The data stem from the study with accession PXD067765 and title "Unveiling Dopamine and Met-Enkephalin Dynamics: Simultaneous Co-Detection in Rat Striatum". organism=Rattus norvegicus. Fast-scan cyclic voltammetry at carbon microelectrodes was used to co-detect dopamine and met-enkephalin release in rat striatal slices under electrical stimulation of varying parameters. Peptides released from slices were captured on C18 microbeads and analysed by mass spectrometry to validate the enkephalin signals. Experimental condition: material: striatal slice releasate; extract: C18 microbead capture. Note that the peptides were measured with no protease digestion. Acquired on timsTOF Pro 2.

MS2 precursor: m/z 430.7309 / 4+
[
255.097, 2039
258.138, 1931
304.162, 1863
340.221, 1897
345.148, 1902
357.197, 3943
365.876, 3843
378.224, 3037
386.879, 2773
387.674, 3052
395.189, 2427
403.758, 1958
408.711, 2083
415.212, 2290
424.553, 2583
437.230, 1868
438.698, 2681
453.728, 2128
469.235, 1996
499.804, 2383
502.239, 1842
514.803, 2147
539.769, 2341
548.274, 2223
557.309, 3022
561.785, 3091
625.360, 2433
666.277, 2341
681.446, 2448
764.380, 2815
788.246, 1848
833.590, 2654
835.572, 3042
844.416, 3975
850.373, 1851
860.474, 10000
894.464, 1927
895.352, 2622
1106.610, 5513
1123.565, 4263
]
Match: RLAEKDLDEAYLKR
ID confidence: weak, 55%
Neutral mass: 1718.894 Da
Ions assigned: parent^2+ = 860.474 | b10-H2O = 1123.565 | b6^2+ = 357.197 | y9^2+ = 561.785 | y7 = 894.464